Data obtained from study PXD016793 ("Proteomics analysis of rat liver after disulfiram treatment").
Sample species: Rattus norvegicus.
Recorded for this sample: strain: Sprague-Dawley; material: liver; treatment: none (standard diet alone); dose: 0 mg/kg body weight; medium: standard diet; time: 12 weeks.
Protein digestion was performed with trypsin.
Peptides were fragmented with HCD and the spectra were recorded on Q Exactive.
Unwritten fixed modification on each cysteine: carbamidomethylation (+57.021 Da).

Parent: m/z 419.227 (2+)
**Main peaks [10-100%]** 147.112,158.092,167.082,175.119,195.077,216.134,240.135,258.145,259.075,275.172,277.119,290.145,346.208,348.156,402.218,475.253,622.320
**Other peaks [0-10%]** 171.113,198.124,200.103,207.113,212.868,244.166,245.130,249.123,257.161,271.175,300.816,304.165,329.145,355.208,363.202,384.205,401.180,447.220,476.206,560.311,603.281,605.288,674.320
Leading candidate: SKFEAQK
Match probability: 99%
Molecular formula: C37H60N10O12 | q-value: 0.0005 | Order taken from the database: S1-K2
Interpreted peaks:
m/z 147.112: y1
m/z 198.124: b2-H2O
m/z 216.134: b2
m/z 257.161: y2-H2O
m/z 258.145: y2-NH3
m/z 275.172: y2
m/z 329.145: int EAQ
m/z 346.208: y3
m/z 348.156: int FEA
m/z 363.202: b3
m/z 475.253: y4
m/z 605.288: y5-NH3
m/z 622.320: y5
m/z 674.320: b6-NH3